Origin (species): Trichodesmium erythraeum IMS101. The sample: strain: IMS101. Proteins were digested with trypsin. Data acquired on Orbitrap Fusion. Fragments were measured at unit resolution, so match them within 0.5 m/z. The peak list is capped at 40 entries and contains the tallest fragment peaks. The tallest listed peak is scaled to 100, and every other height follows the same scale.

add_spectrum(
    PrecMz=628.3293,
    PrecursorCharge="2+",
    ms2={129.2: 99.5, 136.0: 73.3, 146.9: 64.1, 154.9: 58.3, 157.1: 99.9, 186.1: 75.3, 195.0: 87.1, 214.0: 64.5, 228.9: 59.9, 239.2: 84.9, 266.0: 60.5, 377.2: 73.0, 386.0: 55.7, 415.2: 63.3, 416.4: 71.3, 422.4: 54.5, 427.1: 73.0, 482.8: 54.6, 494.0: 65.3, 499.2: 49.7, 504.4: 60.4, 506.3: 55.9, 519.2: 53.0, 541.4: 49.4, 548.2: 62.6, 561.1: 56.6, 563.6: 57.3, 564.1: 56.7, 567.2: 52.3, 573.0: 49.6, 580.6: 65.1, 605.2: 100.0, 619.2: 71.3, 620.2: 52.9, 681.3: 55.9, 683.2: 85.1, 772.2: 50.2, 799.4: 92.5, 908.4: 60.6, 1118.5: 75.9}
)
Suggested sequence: HTALEVVETEK
Match confidence: very high, 99%
PTMs: none | Chemical formula: C54H90N14O20 | Precursor error: -1.2 ppm | Explained intensity: 20% | Bonds covered: 6 of 10 | Organism: Trichodesmium erythraeum | Measured neutral mass: 1254.644 Da | Order not shown by the fragments: A3-V6, T9-E10
Fragment matches:
146.9: y1
239.2: b2
377.2: y3
506.3: y4
605.2: y5
619.2: precursor-H2O^2
1118.5: y10